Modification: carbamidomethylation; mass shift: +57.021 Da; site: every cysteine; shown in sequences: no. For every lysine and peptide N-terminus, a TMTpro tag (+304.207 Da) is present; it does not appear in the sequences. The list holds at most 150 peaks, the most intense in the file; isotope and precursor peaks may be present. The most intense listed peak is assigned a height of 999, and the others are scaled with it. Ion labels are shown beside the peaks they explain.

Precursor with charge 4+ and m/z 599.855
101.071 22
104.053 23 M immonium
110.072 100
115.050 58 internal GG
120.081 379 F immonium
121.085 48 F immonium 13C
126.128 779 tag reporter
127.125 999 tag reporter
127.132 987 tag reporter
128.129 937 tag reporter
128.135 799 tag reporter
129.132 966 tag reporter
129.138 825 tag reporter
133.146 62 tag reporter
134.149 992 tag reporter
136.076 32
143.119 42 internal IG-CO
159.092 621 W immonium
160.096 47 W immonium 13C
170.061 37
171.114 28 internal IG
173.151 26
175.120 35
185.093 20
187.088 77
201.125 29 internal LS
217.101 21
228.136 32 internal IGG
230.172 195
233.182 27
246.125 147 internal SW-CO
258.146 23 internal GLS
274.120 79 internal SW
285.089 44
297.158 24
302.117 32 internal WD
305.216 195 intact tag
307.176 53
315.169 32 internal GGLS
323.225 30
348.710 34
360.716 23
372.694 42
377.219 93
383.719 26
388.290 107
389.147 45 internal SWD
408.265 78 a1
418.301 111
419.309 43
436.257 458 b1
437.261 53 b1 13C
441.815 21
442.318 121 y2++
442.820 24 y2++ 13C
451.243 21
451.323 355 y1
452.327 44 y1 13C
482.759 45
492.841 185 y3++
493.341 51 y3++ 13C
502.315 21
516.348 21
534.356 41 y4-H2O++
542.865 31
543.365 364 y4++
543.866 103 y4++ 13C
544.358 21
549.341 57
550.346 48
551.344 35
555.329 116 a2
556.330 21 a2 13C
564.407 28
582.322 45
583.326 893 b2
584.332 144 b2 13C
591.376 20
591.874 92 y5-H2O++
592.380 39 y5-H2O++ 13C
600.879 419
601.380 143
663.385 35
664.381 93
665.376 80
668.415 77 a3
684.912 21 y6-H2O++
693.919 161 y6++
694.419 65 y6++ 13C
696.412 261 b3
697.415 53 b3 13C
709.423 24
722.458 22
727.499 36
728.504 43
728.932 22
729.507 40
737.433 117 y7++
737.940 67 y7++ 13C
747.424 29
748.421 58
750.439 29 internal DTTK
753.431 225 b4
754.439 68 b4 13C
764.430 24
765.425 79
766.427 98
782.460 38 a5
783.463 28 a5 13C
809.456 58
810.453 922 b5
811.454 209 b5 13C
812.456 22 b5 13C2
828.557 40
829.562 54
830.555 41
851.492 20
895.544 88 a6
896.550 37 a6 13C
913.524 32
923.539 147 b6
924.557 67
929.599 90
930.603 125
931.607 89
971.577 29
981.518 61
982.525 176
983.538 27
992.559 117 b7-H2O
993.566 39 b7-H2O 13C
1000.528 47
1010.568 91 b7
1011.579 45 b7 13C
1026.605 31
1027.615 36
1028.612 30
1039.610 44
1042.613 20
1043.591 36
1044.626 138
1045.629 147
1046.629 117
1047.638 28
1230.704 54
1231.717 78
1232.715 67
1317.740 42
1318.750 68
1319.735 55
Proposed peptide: MFIGGLSWDTTKK, probability 0.99
Formula: C92[13C]21H181N19[15N]6O28S; Monoisotopic mass: 2395.3755 Da; Intensity explained: 76%; Protein: Heterogeneous nuclear ribonucleoprotein D0 (Hnrnpd, Q60668); Observed mass: 2395.391 Da; Residues whose order the peaks leave open: W8-D9

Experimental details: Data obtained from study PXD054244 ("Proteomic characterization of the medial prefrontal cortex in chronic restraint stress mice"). Source organism: Mus musculus. Conditions of this sample: material: medial prefrontal cortex. Protease for the digest: trypsin. Instrument: Orbitrap Fusion Lumos.